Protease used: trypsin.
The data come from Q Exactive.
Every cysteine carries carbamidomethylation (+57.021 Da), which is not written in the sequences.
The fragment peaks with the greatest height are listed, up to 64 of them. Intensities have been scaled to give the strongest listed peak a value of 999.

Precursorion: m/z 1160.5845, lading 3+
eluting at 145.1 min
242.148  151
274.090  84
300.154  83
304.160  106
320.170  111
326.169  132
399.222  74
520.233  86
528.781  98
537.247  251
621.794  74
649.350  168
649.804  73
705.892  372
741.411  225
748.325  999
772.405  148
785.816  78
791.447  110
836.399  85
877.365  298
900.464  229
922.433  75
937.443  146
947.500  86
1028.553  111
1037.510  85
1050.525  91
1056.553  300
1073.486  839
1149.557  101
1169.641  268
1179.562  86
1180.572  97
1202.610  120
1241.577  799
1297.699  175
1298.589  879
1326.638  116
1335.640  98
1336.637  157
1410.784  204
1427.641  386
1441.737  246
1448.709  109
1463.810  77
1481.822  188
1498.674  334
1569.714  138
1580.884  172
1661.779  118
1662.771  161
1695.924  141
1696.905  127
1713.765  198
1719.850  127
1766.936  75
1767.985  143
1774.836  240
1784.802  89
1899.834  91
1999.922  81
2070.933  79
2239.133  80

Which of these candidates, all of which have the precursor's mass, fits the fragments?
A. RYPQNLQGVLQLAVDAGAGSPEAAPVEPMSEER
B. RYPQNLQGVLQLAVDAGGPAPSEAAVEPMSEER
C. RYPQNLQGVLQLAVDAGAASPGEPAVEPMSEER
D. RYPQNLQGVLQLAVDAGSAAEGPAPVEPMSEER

Option D.

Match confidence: confident
What each peak is:
int(LQ): 242.148
y_2: 304.160
b_2: 320.170
int(PVE): 326.169
int(LAVD): 399.222
y_4: 520.233
b_9++: 528.781
y_9++: 537.247
b_11++: 649.350
y_12++: 649.804
b_12++: 705.892
b_13++: 741.411
y_6: 748.325
b_6: 772.405
y_7: 877.365
b_7: 900.464
a_9: 1028.553
b_9: 1056.553
y_9: 1073.486
b_10: 1169.641
y_11: 1241.577
b_11: 1297.699
y_12: 1298.589
b_12: 1410.784
y_13: 1427.641
b_13-H2O: 1463.810
b_13: 1481.822
y_14: 1498.674
y_15: 1569.714
b_14: 1580.884
y_17: 1713.765
b_16: 1766.936
y_18: 1784.802
y_19: 1899.834
b_22: 2239.133